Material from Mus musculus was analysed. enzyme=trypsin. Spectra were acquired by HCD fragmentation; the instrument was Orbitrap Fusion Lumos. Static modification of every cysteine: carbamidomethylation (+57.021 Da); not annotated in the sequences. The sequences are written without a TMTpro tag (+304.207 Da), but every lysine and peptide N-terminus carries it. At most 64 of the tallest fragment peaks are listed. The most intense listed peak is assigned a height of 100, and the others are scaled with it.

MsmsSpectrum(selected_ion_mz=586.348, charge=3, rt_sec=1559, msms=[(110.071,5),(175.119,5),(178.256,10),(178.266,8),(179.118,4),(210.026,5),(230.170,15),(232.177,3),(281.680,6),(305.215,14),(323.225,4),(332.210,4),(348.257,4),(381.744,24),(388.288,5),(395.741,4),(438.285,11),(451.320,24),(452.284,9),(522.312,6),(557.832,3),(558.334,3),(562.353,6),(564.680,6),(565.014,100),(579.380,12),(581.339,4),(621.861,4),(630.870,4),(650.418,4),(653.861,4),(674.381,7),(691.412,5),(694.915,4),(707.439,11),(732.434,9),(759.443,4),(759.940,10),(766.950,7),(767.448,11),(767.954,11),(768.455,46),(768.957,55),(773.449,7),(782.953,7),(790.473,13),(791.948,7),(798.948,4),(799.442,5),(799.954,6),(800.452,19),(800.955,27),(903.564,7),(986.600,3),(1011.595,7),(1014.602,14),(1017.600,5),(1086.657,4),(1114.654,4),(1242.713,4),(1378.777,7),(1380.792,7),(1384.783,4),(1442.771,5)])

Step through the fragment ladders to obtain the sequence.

The precursor is at m/z 586.348, its charge is 3+, and its neutral mass is 1756.022 Da.

Starting from water plus a proton (19.018), the y series reads from the C-terminus:
y1 451.320: +432.302 = K(+304.21)
y2 579.380: +128.060 = Q
y3 650.418: +71.038 = A
y4 707.439: +57.021 = G
Interval from the last y ion to the full peptide (MH+): 1049.59 = an unread stretch

b ions, from the N-terminus, starting at a proton (1.007):
b 691.412: +690.405 = an unread stretch
b 790.473: +99.061 = V
b 903.564: +113.091 = L/I

From b 903.564, y 707.439 and the neutral mass: 147.03 = M(+15.99)

These steps get as far as (690.405 Da)VLM(ox)GAQK, leaving the gaps open. Each L may be isoleucine.

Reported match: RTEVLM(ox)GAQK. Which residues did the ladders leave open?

- (tmtpro)-RTE: calculated 690.399, observed 690.405
Calculated mass 1756.016 Da; observed 1756.022 Da.

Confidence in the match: almost certain
Ions assigned:
305.215: tag ion
395.741: b4²⁺
451.320: y1
452.284: b5²⁺
565.014: p-CH4SO³⁺
579.380: y2
650.418: y3
653.861: b9²⁺
674.381: b3-NH3
691.412: b3
707.439: y4
773.449: b4-NH3
790.473: b4
903.564: b5
986.600: b6-CH4SO
1114.654: b8-CH4SO
1242.713: b9-CH4SO